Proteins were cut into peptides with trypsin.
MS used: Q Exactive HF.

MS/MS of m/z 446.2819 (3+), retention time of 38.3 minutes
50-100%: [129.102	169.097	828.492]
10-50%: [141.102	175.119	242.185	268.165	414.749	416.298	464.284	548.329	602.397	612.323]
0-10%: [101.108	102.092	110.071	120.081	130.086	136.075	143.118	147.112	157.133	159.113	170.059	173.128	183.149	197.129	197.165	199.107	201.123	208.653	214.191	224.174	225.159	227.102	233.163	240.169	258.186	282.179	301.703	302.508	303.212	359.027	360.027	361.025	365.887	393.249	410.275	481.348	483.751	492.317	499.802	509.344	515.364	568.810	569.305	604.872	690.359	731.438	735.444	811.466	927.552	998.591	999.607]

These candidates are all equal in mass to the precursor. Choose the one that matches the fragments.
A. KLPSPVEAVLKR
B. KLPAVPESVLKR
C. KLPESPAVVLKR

KLPAVPESVLKR, choice B. Matched fragment ions of the b and y series: 11 for A, 21 for B and 11 for C.

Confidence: confident, 99%
Ions assigned:
mz,ion
101.108,a1
141.102,int PA-CO
169.097,int PA
175.119,y1
197.129,b4-NH3^2
199.107,int PE-CO
208.653,y3^2
214.191,a2
224.174,b2-H2O
225.159,b2-NH3
227.102,int PE
242.185,b2
258.186,y4^2
268.165,int PAV
282.179,int LPA
301.703,y5^2
303.212,y2
365.887,y10^3
393.249,b4-NH3
410.275,b4
414.749,y7^2
416.298,y3
464.284,y8^2
481.348,a5
492.317,b5-NH3
499.802,y9^2
509.344,b5
515.364,y4
548.329,y10^2
602.397,y5
604.872,y11^2
731.438,y6
735.444,b7
811.466,y7-NH3
828.492,y7
927.552,y8
998.591,y9